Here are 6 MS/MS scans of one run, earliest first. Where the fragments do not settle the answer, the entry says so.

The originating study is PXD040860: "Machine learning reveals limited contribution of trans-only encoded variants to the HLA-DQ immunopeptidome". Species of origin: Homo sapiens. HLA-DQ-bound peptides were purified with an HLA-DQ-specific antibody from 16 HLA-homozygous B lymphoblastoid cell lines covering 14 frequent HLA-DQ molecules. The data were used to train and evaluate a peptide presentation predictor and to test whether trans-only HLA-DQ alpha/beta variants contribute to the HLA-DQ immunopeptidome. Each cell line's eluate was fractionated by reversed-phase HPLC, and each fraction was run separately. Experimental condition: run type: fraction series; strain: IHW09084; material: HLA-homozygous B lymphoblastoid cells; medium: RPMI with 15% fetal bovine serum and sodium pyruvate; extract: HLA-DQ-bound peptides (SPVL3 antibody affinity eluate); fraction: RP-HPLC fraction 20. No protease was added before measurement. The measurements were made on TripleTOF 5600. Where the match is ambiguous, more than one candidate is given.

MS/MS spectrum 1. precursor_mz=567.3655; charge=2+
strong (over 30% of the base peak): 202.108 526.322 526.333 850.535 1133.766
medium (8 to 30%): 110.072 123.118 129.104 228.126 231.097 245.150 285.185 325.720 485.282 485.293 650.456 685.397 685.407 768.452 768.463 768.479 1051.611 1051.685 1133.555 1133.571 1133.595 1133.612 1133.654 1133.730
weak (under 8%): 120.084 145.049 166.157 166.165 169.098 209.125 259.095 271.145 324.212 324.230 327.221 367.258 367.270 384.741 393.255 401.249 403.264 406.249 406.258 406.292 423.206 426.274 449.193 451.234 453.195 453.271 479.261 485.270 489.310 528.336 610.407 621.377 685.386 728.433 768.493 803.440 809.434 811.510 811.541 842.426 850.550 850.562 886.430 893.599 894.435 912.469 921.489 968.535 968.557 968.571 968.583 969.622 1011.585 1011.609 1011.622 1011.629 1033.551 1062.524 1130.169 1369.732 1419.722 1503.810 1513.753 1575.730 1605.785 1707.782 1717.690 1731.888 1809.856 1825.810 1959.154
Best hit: no peptide assigned

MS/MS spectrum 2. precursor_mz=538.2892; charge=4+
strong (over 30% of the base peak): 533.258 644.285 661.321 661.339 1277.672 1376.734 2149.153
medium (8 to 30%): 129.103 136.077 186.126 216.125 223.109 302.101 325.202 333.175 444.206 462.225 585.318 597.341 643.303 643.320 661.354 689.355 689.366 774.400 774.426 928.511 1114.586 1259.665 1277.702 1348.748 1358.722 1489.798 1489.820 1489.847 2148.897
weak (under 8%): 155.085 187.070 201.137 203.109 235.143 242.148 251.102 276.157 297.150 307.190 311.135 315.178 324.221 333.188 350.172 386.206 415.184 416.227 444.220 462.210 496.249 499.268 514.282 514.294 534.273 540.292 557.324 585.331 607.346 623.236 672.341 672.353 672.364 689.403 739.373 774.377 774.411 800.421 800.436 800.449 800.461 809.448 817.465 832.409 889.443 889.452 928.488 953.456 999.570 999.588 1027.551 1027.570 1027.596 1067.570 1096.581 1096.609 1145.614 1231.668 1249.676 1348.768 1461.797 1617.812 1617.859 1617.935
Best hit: APRPYSKQVSYVIQAEGKE (99%)
Fragment annotation: y2 = 276.16, y3 = 333.18, y4 = 462.23, y5 = 533.26, y6 = 661.32, y7 = 774.40, y17^3 = 661.35, b3 = 325.20, b5 = 585.32, b6 = 672.34, b7 = 800.44, b8 = 928.51, b9 = 1027.57, b9^2 = 514.28, b10 = 1114.59, b11 = 1277.67, b12 = 1376.73, b13 = 1489.82, b14 = 1617.86, b14^2 = 809.45, y4-H2O = 444.21, y6-H2O = 643.30, y6-NH3 = 644.29, y14-H2O^2 = 774.41, b3-H2O = 307.19, b10-H2O = 1096.58, b11-H2O = 1259.67, b12-H2O = 1358.72, a5 = 557.32, a9 = 999.57, a11 = 1249.68, a12 = 1348.75, internal-GK = 186.13, internal-EG = 187.07, internal-YS-CO = 223.11, internal-YS = 251.10, internal-VSY = 350.17, internal-AEGK = 386.21, immonium Y = 136.08

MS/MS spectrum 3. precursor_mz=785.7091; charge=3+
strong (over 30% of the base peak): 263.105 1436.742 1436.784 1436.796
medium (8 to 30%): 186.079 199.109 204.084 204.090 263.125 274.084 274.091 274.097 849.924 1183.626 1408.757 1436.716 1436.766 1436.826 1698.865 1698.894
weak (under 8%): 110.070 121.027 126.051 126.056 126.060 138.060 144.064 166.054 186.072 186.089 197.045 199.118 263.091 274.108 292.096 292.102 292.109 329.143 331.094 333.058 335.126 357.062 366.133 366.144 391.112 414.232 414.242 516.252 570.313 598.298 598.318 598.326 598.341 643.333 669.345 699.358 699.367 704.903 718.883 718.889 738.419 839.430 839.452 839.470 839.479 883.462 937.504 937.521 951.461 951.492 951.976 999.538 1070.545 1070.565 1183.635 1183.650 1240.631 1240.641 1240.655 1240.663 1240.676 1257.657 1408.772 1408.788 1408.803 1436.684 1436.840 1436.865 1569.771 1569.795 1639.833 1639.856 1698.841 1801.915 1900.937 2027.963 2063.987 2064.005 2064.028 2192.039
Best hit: none found

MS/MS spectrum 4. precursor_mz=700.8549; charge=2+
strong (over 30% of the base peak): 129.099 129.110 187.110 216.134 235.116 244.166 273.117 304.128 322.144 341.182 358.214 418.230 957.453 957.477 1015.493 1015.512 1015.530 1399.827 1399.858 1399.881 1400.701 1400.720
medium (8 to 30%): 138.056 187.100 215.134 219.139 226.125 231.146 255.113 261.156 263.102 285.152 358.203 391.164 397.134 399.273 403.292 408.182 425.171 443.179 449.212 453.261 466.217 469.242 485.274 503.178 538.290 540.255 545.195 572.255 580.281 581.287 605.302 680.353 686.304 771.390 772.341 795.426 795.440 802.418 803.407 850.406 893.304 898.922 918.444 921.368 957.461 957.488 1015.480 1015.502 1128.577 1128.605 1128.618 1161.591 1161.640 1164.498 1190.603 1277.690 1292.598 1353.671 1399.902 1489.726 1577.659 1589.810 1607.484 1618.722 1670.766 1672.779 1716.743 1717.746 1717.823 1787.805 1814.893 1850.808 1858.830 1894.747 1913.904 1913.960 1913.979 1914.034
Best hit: TGNIGYTLYSSKP (90%)
Fragment annotation: y2 = 244.17, y4 = 418.23, y7 = 795.43, y9 = 1015.51, y10 = 1128.61, b3 = 273.12, b8-H2O = 802.42, prec = 1400.70

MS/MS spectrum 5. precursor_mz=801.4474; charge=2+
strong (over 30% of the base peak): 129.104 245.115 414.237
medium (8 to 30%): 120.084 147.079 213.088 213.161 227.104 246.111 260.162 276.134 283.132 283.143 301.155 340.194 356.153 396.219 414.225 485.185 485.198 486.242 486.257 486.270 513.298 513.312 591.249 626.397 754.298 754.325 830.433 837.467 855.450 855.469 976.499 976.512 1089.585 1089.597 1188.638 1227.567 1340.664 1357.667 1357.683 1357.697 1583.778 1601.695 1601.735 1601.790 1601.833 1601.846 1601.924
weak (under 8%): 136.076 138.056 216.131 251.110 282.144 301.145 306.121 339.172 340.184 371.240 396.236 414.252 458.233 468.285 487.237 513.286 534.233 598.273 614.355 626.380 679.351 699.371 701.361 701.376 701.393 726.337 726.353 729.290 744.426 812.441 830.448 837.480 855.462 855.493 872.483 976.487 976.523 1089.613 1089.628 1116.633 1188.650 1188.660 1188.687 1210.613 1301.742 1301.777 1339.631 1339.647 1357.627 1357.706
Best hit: DGKIVIFQSKPEIQ (99%)
Fragment annotation: y1 = 147.08, y2 = 260.16, y4 = 486.26, y5 = 614.36, y6 = 701.38, y8 = 976.51, y9 = 1089.60, y10 = 1188.66, y11 = 1301.74, b3 = 301.16, b4 = 414.24, b5 = 513.30, b6 = 626.38, b10 = 1116.63, b3-H2O = 283.14, b4-H2O = 396.22

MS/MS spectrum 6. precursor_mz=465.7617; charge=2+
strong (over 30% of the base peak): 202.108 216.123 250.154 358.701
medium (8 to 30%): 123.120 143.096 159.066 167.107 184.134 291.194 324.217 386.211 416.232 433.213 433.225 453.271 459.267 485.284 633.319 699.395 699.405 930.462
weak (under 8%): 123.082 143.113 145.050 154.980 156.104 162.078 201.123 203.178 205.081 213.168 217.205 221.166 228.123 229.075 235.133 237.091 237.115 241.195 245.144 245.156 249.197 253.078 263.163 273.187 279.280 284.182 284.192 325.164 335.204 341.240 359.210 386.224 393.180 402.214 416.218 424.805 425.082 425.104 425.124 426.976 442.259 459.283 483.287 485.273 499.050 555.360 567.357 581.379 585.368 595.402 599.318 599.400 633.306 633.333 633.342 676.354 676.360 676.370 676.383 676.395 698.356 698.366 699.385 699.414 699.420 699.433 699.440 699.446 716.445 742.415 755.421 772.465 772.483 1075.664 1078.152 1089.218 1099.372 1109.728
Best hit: none found